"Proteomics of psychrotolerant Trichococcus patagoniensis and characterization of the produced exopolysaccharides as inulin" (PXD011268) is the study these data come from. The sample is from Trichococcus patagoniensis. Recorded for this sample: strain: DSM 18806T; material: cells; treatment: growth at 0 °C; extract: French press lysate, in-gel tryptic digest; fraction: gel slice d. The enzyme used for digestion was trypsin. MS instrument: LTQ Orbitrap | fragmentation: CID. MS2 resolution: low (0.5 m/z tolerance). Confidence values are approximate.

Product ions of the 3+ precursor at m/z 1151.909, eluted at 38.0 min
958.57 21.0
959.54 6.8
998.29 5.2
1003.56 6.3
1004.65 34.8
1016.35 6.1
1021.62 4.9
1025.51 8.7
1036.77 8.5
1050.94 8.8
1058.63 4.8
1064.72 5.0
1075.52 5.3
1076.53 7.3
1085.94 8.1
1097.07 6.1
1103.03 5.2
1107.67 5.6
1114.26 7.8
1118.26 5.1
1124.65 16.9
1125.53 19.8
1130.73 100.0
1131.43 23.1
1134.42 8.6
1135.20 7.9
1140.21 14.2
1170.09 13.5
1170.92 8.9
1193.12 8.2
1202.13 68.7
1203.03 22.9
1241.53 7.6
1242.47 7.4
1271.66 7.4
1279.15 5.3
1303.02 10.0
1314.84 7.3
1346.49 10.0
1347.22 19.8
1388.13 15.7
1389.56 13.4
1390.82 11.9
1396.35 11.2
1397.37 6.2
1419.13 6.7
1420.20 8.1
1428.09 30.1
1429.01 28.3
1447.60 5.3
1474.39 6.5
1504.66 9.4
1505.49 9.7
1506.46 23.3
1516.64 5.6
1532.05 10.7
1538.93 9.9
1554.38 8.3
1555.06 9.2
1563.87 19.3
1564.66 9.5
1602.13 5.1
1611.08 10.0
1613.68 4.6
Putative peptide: NNVDGVYSSDPM[Oxidation]KDLNATKFSELTHLDVISK
Confidence: 0.99
Could also be: -
Modifications: oxidation on M12
Calculated mass: 3452.6770 Da
Explained intensity: 36%
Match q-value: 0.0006
Organism: Trichococcus patagoniensis
Precursor neutral mass: 3452.705 Da
What each peak is:
ion	m/z
y21²⁺	1202.13
y27³⁺	1004.65
y25²⁺	1428.09
y27²⁺	1506.46
b11-NH3	1131.43
y17²⁺	958.57
y28²⁺	1563.87
b25²⁺	1390.82
b29²⁺	1611.08
y23²⁺	1303.02
b27²⁺	1504.66
y9	1025.51
b28²⁺	1554.38
y11	1241.53
y11 13C	1242.47
b23²⁺	1271.66